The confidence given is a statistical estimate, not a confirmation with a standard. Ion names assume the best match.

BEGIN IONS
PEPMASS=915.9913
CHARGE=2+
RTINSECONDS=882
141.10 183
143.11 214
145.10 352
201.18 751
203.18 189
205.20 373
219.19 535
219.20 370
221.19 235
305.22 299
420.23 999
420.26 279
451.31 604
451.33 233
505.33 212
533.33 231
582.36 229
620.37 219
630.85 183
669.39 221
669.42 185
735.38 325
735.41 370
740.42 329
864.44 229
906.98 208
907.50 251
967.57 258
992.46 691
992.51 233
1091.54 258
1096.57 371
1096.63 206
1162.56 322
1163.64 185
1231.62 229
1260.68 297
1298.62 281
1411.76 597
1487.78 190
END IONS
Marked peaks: b(1) 420.23 | y(5)^2 420.26 | y(1) 451.31 | a(2) 505.33 | b(2) 533.33 | y(2) 582.36 | y(3) 669.39 | b(4) 735.38 | y(4) 740.42 | b(5) 864.44 | p-18^2 906.98 | y(6) 967.57 | b(7) 1091.54 | b(9)-18 1231.62 | y(10) 1411.76
Assignment: (+304.21)-DLSDEQVASMK(+304.21)
How sure: very high, 99%
Modifications: an iTRAQ 8-plex tag on the N-terminus and an iTRAQ 8-plex tag on K11 | Molecular formula: C63[13C]14H131N19[15N]2O27S | Calculated monoisotopic mass: 1829.9654 Da | Bonds covered: 9 of 10 | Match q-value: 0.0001 | Protein: EF-hand domain-containing protein (Ahy_A05g025851, A0A444Z8W2) | Protein positions: 4-14 | Organism: Arachis hypogaea | Stretches of unproven order: S3-D4

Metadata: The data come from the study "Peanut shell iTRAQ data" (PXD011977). The sample was obtained from Arachis hypogaea. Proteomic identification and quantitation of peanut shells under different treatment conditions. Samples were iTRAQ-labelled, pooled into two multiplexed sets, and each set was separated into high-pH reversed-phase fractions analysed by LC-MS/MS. Digestion enzyme: trypsin. MS instrument: TripleTOF 5600.